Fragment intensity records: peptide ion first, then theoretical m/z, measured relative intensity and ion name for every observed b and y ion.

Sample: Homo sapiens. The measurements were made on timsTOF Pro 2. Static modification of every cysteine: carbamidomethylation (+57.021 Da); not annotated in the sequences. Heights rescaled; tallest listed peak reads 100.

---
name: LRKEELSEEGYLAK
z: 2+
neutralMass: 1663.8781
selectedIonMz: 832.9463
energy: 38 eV
peak_list:
  331.234: 84  # y3
  1114.574: 65  # b9
  1334.659: 82  # b11
  1395.700: 49  # y12
  1447.743: 100  # b12

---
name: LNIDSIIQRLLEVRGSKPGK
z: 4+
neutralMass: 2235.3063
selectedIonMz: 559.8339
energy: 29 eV
peak_list:
  228.134: 92  # b2
  414.756: 63  # y8^2
  573.336: 39  # y6
  670.412: 82  # y12^2
  790.983: 100  # y14^2
  968.571: 48  # b17^2
  1070.632: 16  # y10

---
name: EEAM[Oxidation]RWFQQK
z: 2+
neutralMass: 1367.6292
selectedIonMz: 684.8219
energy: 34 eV
peak_list:
  330.130: 90  # b3
  477.165: 75  # b4
  550.298: 31  # y4
  633.266: 58  # b5
  819.345: 49  # b6
  892.479: 21  # y6
  966.414: 100  # b7
  1094.472: 39  # b8
  1222.531: 61  # b9
  1239.594: 57  # y9

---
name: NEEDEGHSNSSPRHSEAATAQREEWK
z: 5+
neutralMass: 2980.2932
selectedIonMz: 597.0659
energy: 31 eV
peak_list:
  244.093: 25  # b2
  296.142: 41  # y4^2
  333.192: 100  # y2
  373.135: 24  # b3
  374.193: 40  # y5^2
  438.222: 16  # y6^2
  462.235: 39  # y3
  473.741: 60  # y7^2
  488.162: 50  # b4
  524.265: 7  # y8^2
  550.200: 58  # b10^2
  559.783: 7  # y9^2
  591.277: 34  # y4
  593.716: 8  # b11^2
  595.302: 57  # y10^2
  617.205: 22  # b5
  659.823: 33  # y11^2
  703.339: 37  # y12^2
  747.378: 26  # y5
  771.868: 43  # y13^2
  875.437: 38  # y6
  896.859: 8  # b16^2
  898.445: 21  # y15^2
  941.961: 27  # y16^2
  946.474: 26  # y7
  985.477: 38  # y17^2
  1042.499: 48  # y18^2
  1047.522: 15  # y8
  1086.015: 29  # y19^2
  1118.559: 17  # y9
  1439.578: 26  # b13